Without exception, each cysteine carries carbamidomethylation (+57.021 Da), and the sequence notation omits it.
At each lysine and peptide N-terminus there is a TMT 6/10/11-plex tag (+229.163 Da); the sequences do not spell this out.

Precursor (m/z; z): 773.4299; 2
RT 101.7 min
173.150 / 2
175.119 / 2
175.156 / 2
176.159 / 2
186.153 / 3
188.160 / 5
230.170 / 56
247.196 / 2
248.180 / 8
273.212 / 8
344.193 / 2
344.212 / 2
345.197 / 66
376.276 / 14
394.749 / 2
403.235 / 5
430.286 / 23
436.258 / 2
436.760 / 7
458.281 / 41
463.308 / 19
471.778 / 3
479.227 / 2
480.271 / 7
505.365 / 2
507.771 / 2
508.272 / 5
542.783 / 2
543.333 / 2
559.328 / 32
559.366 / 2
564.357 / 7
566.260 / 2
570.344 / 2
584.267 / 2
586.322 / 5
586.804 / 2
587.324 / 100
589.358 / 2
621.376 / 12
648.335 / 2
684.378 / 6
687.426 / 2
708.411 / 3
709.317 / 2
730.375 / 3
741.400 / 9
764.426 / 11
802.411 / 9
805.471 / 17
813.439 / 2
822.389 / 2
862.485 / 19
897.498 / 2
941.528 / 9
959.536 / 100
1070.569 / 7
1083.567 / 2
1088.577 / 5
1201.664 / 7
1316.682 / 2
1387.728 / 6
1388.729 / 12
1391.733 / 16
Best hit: DLEPGPSGTSK
ID confidence: confident, 99%
Modifications: only the fixed ones; Formula: C61[13C]8H114N14[15N]2O23; Calculated mass: 1544.8452 Da; Error: +0.0 ppm; Share of listed intensity explained: 78%; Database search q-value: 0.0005; Source protein: Symplekin (SYMPK, Q92797); Location: 374-384; Species: Homo sapiens; Order taken from the database: none
Fragment assignments: {"230.170": "intact tag", "345.197": "b1", "376.276": "y1", "403.235": "y6^2", "430.286": "a2", "458.281": "b2", "463.308": "y2", "480.271": "y8^2", "559.328": "a3", "564.357": "y3", "587.324": "b3", "621.376": "y4", "684.378": "b4", "708.411": "y5", "741.400": "b5", "764.426": "parent-18^2", "862.485": "y7", "941.528": "y8-18", "959.536": "y8", "1070.569": "y9-18", "1088.577": "y9", "1201.664": "y10"}

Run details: Organism of origin: Homo sapiens. The sample was digested using trypsin. Which instrument and fragmentation? Q Exactive and HCD.